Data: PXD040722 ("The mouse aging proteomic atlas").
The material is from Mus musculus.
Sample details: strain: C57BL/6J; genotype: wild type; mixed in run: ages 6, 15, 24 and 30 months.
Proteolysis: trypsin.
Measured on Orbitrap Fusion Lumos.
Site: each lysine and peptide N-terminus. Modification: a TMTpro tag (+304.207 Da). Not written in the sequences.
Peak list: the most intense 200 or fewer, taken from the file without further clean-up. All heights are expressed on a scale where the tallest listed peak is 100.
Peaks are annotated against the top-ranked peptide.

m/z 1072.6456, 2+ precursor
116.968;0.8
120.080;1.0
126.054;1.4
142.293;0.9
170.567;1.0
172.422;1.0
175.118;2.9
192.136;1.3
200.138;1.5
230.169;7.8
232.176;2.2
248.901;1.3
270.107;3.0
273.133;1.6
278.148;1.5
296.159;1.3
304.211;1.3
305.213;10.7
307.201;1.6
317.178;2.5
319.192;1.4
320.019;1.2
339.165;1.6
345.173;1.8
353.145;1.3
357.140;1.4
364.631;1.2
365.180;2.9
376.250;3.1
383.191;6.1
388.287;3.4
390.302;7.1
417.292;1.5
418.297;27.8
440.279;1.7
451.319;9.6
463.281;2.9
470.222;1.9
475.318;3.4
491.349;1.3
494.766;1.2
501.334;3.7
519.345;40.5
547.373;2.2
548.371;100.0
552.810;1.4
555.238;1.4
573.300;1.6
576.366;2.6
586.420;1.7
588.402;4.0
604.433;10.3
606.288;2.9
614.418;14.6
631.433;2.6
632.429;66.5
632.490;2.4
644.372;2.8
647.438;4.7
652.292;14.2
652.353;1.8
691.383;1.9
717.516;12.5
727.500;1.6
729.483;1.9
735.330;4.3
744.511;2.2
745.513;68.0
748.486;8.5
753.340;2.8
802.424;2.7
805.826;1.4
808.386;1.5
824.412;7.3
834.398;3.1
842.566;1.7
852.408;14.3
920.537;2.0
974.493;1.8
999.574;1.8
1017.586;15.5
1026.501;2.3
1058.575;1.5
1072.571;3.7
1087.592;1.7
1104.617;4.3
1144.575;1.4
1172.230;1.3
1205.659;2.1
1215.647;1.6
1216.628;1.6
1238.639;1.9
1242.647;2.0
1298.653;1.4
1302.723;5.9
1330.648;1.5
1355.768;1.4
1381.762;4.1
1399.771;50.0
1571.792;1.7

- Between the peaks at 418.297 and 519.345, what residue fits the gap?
  Observed difference: 101.048. Matching residue: threonine (T). Residue mass: 101.048.

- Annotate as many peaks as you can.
  y_1 451.319, y_2 548.371, y_3 647.438, y_4 748.486, y_6 920.537, y_7 1017.586, y_8 1104.617, y_8^2 552.810, y_9 1205.659, y_10 1302.723, y_11 1399.771, b_1 418.297, b_2 519.345, b_3 632.429, b_4 745.513, b_5 842.566, y_7-H2O 999.574, y_8-NH3 1087.592, y_11-H2O 1381.762, y_11-H2O^2 691.383, b_2-H2O 501.334, b_3-H2O 614.418, b_4-H2O 727.500, a_1 390.302, a_2 491.349, a_3 604.433, a_4 717.516, int(PGD) 270.107, int(PPT-H2O) 278.148, int(PPT) 296.159, int(SPGD) 357.140, int(PPTS) 383.191, int(PGDTV) 470.222, int(PTSPGD) 555.238, cleaved tag 305.213

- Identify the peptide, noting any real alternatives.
  LTLLPPTSPGDTVPK
Certainty: very strong, 99%